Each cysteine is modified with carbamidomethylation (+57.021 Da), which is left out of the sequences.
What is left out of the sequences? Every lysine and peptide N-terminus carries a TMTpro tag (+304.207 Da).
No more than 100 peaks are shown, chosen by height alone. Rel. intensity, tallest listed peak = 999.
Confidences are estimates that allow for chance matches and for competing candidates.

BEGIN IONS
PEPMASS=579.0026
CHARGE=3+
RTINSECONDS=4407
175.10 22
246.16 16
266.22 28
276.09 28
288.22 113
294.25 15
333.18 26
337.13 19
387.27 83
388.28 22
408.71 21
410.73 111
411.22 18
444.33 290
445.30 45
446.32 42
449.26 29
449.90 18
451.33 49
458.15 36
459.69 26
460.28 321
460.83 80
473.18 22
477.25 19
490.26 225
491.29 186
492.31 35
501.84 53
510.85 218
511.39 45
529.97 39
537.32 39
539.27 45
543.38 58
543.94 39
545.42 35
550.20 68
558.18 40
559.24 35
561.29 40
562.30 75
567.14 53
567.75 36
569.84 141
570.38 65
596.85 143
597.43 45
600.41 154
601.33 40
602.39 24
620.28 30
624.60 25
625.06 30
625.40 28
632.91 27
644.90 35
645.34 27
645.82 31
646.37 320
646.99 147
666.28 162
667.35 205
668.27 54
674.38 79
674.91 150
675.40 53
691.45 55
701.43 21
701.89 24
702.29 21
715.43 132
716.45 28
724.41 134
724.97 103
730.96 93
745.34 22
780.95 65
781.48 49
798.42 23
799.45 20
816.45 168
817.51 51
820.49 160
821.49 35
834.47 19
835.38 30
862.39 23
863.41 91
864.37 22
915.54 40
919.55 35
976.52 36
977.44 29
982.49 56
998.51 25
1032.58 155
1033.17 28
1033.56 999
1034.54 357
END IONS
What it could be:
1) TATLEVTDGVGVIR [high, 99%]
Formula: C69[13C]7H132N18[15N]2O25 | Calculated mass: 1733.9848 Da | Error: +0.7 ppm | Share of listed intensity explained: 37% | Precursor neutral mass: 1733.986 Da | Residues the ladder does not order: T1-L4
Annotation: 175.10 = y1, 288.22 = y2, 387.27 = y3, 388.28 = y3 13C, 408.71 = y8^2+, 410.73 = b5^2+, 444.33 = y4, 445.30 = y4 13C, 460.28 = b6^2+ or b2-NH3, 510.85 = b7^2+, 543.38 = y5, 596.85 = b9^2+, 600.41 = y6, 601.33 = y6 13C, 646.37 = b10^2+, 674.91 = b11^2+, 691.45 = b4, 715.43 = y7, 716.45 = y7 13C, 724.41 = b12^2+, 816.45 = y8, 817.51 = y8 13C, 820.49 = b5, 821.49 = b5 13C, 915.54 = y9, 919.55 = b6

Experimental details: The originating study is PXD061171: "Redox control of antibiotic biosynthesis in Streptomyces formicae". The origin of the sample is Streptomyces formicae. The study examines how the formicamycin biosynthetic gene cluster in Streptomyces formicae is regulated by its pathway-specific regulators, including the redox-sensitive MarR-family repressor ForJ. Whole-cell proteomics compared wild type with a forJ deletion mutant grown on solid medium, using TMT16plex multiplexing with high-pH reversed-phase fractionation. Recorded for this sample: material: whole-cell biomass; medium: SFM agar; time: 5 days growth. The proteins were cleaved with trypsin. Instrument: Orbitrap Eclipse; fragmentation: CID. Fragments were measured at unit resolution, so match them within 0.5 m/z.